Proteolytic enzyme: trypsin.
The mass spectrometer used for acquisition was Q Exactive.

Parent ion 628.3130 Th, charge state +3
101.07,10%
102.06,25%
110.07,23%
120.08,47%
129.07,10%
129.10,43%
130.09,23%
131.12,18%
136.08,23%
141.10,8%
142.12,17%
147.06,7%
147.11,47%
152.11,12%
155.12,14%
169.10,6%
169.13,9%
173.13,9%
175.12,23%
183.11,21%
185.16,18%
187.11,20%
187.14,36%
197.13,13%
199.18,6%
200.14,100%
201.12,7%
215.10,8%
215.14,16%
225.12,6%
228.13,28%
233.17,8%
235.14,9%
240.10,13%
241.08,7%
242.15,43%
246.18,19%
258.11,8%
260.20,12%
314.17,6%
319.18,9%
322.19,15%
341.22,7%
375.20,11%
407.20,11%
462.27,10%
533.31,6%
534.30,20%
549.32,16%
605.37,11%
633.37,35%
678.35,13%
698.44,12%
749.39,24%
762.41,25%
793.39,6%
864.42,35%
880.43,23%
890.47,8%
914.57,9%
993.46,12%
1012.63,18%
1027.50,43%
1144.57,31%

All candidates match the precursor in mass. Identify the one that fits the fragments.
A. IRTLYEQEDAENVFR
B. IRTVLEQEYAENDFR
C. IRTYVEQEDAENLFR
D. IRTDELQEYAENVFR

C = IRTYVEQEDAENLFR.

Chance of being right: 99%
Fragment matches: imm F at 120.08 | b5 at 633.37 | y7 at 864.42 | imm E at 102.06 | b6 at 762.41 | y6 at 749.39 | y1 at 175.12 | imm Y at 136.08 | b4 at 534.30 | y4 at 549.32 | y2 at 322.19 | y5 at 678.35 | y8 at 993.46 | y6²⁺ at 375.20 | a5 at 605.37 | imm Q at 101.07 | b7 at 890.47